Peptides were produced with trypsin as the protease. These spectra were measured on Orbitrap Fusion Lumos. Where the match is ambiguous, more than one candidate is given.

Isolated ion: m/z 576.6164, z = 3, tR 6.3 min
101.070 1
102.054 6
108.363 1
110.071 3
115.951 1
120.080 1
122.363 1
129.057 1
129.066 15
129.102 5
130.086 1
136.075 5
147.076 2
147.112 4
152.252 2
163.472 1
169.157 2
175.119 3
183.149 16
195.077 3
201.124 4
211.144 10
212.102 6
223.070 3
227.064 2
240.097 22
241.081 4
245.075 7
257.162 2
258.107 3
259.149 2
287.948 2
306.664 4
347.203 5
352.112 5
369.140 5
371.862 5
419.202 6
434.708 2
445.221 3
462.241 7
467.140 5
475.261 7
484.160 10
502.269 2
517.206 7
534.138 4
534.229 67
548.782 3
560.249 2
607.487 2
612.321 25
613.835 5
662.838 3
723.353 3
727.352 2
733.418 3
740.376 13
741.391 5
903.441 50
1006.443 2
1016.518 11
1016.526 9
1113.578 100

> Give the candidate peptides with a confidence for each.
EQEDLPLYQHQATR
Confidence: 0.99

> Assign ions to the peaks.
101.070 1 imm(Q)
102.054 6 a1
108.363 1 n/a
110.071 3 imm(H)
115.951 1 n/a
120.080 1 n/a
122.363 1 n/a
129.057 1 n/a
129.066 15 n/a
129.102 5 n/a
130.086 1 n/a
136.075 5 imm(Y)
147.076 2 n/a
147.112 4 n/a
152.252 2 n/a
163.472 1 n/a
169.157 2 n/a
175.119 3 y1
183.149 16 int LP-28
195.077 3 n/a
201.124 4 n/a
211.144 10 int LP
212.102 6 n/a
223.070 3 n/a
227.064 2 int ED-18
240.097 22 b2-18
241.081 4 b2-17
245.075 7 int ED
257.162 2 n/a
258.107 3 b2
259.149 2 n/a
287.948 2 n/a
306.664 4 y5^2
347.203 5 y3
352.112 5 n/a
369.140 5 b3-18
371.862 5 n/a
419.202 6 n/a
434.708 2 n/a
445.221 3 n/a
462.241 7 n/a
467.140 5 n/a
475.261 7 y4
484.160 10 n/a
502.269 2 n/a
517.206 7 n/a
534.138 4 n/a
534.229 67 n/a
548.782 3 y9-17^2
560.249 2 n/a
607.487 2 n/a
612.321 25 y5
613.835 5 y10^2
662.838 3 y11-17^2
723.353 3 y6-17
727.352 2 y12-17^2
733.418 3 n/a
740.376 13 y6
741.391 5 n/a
903.441 50 y7
1006.443 2 n/a
1016.518 11 n/a
1016.526 9 y8
1113.578 100 y9

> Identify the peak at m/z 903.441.
The ion at m/z 903.441 is y7, corresponding to the last 7 residues (YQHQATR), charge 1+.

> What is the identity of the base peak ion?
The signal at m/z 1113.578 is annotated y9: the last 9 residues (PLYQHQATR), charge 1+.

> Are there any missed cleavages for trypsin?
There are none.

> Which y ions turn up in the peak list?
y1, y3, y4, y5, y6, y7, y8, y9 and y10.